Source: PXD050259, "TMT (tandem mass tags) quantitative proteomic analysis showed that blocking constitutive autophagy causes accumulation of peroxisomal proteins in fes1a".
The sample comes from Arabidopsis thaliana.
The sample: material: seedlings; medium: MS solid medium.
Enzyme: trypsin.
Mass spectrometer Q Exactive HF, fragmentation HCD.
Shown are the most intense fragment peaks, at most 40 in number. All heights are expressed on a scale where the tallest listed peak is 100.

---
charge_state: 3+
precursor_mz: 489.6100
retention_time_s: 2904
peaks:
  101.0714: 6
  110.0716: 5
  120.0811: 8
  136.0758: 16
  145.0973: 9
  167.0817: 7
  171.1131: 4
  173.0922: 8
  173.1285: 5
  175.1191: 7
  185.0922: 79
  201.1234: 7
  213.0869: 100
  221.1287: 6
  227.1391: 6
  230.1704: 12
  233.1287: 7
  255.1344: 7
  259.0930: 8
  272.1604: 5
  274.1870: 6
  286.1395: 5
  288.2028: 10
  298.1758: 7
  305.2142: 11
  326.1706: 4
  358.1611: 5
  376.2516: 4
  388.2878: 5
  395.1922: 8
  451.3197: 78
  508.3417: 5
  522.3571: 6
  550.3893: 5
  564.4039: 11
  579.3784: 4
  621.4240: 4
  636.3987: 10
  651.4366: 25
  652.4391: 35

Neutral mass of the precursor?
Applying (m/z − 1.00728) × 3 yields 1465.808 Da.

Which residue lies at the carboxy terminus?
Residue: lysine (K).

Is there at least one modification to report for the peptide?
Yes. To be listed: a TMTpro tag on K12.

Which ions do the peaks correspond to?
Imm-Y = 136.0758, a_2 = 145.0973, b_2 = 173.0922, b_3 = 272.1604, int(VAD) = 286.1395, tag ion = 305.2142, int(DIP) = 326.1706, y_1 = 451.3197, y_2 = 522.3571, y_3 = 579.3784, y_4 = 636.3987

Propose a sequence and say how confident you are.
{"TAVADIPYGGAK(+304.21)": "confident"}

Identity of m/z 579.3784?
What appears at m/z 579.3784 is y_3, namely the last 3 residues (GAK), charge 1+.

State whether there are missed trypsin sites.
The peptide contains none.

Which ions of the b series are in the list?
b2 and b3.